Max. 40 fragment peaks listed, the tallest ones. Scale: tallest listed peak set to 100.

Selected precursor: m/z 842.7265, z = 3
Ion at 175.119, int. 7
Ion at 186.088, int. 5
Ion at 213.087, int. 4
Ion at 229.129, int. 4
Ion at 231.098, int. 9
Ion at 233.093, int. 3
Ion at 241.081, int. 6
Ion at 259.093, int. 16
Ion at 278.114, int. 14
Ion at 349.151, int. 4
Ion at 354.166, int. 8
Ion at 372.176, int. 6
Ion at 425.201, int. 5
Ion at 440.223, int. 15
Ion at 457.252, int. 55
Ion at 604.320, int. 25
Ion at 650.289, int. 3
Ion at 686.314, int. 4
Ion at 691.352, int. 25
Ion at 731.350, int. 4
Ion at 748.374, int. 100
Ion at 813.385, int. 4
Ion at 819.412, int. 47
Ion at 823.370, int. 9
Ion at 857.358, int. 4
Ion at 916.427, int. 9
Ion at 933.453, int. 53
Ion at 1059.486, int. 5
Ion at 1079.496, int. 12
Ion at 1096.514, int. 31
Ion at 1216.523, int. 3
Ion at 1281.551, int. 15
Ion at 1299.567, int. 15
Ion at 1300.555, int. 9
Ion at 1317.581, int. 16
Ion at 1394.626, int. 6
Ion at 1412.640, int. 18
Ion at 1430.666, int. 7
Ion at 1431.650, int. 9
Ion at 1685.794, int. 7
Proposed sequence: EELANFHPDYTIYNAGSFPANR (confidence 99%)
Monoisotopic mass: 2525.1612 Da | Precursor mass error: -1.4 ppm | Explained intensity: 92% | Cleavages seen: 13 of 21
Explained peaks: y1 (175.12); y4 (457.25); y4^2 (229.13); y5 (604.32); y6 (691.35); y7 (748.37); y8 (819.41); y9 (933.45); y10 (1096.51); y15 (1685.79); b2 (259.09); b3 (372.18); b10 (1216.52); b11 (1317.58); b12 (1430.67); y4-NH3 (440.22); y7-NH3 (731.35); y9-NH3 (916.43); y10-NH3 (1079.50); b2-H2O (241.08); b3-H2O (354.17); b4-H2O (425.20); b6-H2O (686.31); b7-H2O (823.37); b11-H2O (1299.57); b11-NH3 (1300.56); b11-H2O^2 (650.29); b12-H2O (1412.64); a2 (231.10); internal AN (186.09); internal PD (213.09); internal YN (278.11); internal YNA (349.15)

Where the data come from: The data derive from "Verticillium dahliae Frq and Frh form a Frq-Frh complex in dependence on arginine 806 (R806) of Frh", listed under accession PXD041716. The sample derives from Verticillium dahliae JR2. Digest: trypsin. The experiment used Q Exactive HF as its mass spectrometer. Peaks come from MaxQuant's processed lists, in which most multiply charged fragments are given as 1+.